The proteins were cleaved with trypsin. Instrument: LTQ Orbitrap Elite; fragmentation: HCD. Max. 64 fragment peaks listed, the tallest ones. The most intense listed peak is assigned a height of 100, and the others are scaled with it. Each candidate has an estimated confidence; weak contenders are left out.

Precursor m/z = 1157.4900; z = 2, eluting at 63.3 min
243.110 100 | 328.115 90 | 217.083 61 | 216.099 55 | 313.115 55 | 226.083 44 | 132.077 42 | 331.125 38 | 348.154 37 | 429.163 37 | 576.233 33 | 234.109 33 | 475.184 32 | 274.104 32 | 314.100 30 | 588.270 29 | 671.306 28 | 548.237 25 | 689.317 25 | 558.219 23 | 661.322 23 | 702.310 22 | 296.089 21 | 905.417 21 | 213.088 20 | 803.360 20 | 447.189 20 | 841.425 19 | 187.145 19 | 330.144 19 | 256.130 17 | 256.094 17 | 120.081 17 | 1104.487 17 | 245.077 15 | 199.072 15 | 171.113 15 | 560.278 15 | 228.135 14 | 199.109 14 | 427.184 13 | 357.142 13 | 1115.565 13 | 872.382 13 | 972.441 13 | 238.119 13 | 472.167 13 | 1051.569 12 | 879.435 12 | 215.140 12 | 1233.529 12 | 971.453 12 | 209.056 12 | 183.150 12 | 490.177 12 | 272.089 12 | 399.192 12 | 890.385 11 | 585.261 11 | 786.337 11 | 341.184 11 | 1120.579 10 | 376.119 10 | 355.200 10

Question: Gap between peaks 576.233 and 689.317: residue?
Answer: It works out to 113.084, which fits leucine or isoleucine (L/I) (residue mass 113.084).

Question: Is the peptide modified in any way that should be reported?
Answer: No, none.

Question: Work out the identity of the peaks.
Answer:
* 120.081 = imm(F)
* 171.113 = a2
* 199.109 = b2
* 216.099 = y2-H2O
* 217.083 = y2-NH3
* 234.109 = y2
* 256.094 = internal DTG-H2O
* 274.104 = internal DTG
* 328.115 = internal PDD
* 330.144 = y3-H2O
* 331.125 = y3-NH3
* 348.154 = y3
* 376.119 = internal DEM
* 429.163 = b4
* 475.184 = internal PDDF
* 548.237 = a5
* 558.219 = b5-H2O
* 576.233 = b5
* 588.270 = internal PDDFL
* 661.322 = a6
* 671.306 = b6-H2O
* 689.317 = b6
* 702.310 = internal PDDFLN
* 786.337 = b7-NH3
* 803.360 = b7
* 872.382 = b8-H2O
* 890.385 = b8
* 971.453 = b9-H2O
* 972.441 = b9-NH3
* 1104.487 = b10
* 1233.529 = b11

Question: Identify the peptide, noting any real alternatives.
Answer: TPDDFLNSVDEMDTGDTINQS
Certainty: very high

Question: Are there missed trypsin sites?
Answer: There are none.

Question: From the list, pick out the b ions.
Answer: b2, b4, b5, b6, b7, b8, b10 and b11.